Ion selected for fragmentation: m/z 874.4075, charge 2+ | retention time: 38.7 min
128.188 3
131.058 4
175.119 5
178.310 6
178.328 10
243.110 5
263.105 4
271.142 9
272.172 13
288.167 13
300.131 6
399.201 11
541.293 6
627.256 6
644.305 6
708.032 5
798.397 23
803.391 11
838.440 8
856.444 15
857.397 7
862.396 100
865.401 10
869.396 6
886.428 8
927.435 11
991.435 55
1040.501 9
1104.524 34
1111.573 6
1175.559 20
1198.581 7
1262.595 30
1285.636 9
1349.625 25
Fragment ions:
ion	m/z
y7	862.396
y8	991.435
y9	1104.524
y11	1262.595
y12	1349.625
y7-CH4SO	798.397
y10	1175.559
y2	272.172
y8-CH4SO	927.435
b4	399.201
parent-H2O++	865.401
b3	271.142
b9	886.428
b7	644.305
b9-NH3	869.396
int GNQ	300.131
int NQ	243.110
y1	175.119
Proposed peptides:
1. VGNQSSALEPNM[+15.9949]TMPR [60%]
2. VGNQSSALEPNMTM[+15.9949]PR [40%]
Positional isomers that this scan does not fully resolve.

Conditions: Organisms in this study: Yarrowia lipolytica and Rhodotorula toruloides. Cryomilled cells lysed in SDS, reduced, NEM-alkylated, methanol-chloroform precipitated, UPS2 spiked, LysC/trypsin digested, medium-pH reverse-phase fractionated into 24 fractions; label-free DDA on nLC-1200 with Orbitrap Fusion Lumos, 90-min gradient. Recorded for this sample: strain: IFO0880; material: cells; method: label-free data-dependent acquisition, Orbitrap Fusion Lumos. Proteins were cut into peptides with trypsin. Fragmentation used: HCD.